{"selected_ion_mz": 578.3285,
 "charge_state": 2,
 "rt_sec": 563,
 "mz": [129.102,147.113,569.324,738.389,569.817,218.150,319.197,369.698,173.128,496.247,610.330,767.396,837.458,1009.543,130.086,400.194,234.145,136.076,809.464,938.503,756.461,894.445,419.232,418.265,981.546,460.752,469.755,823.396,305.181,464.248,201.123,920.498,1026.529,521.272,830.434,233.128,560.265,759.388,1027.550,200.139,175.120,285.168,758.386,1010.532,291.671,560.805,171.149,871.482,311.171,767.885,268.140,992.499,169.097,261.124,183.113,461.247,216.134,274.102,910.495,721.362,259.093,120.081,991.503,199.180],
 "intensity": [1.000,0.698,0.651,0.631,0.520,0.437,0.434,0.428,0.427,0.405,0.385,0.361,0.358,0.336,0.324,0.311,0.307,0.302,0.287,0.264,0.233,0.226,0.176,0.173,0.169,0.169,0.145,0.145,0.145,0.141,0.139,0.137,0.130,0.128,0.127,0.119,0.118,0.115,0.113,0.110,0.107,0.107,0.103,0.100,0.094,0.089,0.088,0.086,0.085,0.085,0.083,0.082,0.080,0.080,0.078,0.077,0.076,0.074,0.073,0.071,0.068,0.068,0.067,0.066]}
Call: QRDPIQVTAK (99%)
Calculated mass: 1154.6408 Da
Error: +1.4 ppm
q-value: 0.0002
Order not shown by the fragments: Q1-R2, P4-I5
Peak annotations: 129.10 = y1-H2O, 130.09 = y1-NH3, 147.11 = y1, 200.14 = y2-H2O, 201.12 = y2-NH3, 218.15 = y2, 268.14 = b2-NH3, 285.17 = b2, 319.20 = y3, 369.70 = b6^2, 400.19 = b3, 418.27 = y4, 419.23 = b7^2, 460.75 = b8-H2O^2, 461.25 = b8-NH3^2, 469.76 = b8^2, 569.32 = parent-H2O^2, 569.82 = parent-NH3^2, 610.33 = b5, 721.36 = b6-NH3, 738.39 = b6, 756.46 = y7, 809.46 = a7, 837.46 = b7, 871.48 = y8, 920.50 = b8-H2O, 938.50 = b8, 981.55 = a9, 1009.54 = b9

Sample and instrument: For digestion, trypsin was used. The fragments were produced by HCD.